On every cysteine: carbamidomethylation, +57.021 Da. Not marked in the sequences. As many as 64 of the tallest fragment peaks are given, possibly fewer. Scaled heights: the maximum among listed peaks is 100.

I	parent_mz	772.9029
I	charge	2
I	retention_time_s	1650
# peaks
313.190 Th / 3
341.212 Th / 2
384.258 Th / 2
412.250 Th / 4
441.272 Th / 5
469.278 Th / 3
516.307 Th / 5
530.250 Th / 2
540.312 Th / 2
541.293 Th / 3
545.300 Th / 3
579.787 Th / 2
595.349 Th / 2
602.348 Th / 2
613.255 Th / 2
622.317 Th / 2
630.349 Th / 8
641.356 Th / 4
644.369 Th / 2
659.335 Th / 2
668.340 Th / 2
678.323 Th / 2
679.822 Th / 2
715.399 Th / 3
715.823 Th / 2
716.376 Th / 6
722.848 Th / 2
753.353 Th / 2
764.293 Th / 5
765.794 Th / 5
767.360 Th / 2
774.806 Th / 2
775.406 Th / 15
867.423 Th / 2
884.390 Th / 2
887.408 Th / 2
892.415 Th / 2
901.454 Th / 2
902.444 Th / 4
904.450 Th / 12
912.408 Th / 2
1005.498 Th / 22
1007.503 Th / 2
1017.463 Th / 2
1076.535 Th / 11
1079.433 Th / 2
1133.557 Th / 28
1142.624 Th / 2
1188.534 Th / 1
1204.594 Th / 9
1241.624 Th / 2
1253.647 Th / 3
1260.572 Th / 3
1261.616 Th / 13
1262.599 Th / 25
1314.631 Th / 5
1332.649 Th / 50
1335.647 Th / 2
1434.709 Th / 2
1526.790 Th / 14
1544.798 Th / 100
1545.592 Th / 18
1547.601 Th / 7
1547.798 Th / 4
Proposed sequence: LVAGAGATEMQLVER (0.99)
PTMs: none
Calculated mass: 1543.8028 Da
Precursor mass error: -7.5 ppm
Share of listed intensity explained: 62%
Backbone bonds with an ion: 10 of 14
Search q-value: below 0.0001
Measured neutral mass: 1543.791 Da
Ion assignments: 516.307: y4; 644.369: y5; 775.406: y6; 904.450: y7; 1005.498: y8; 1076.535: y9; 1133.557: y10; 1204.594: y11; 1261.616: y12; 1332.649: y13; 341.212: b4; 412.250: b5; 469.278: b6; 540.312: b7; 641.356: b8; 1314.631: y13-H2O; 384.258: a5; 1544.798: p

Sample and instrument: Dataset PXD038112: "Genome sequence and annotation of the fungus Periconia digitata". The analysed material came from Periconia digitata. Proteomic data were generated to support genome annotation of the fungus Periconia digitata, grown in several liquid media. Mycelium proteins were extracted sequentially with different buffers and analysed by LC-MS/MS. Conditions of this sample: strain: Y3 (CNCM I-4278); material: mycelium. Digestion: trypsin. Spectra from timsTOF Pro.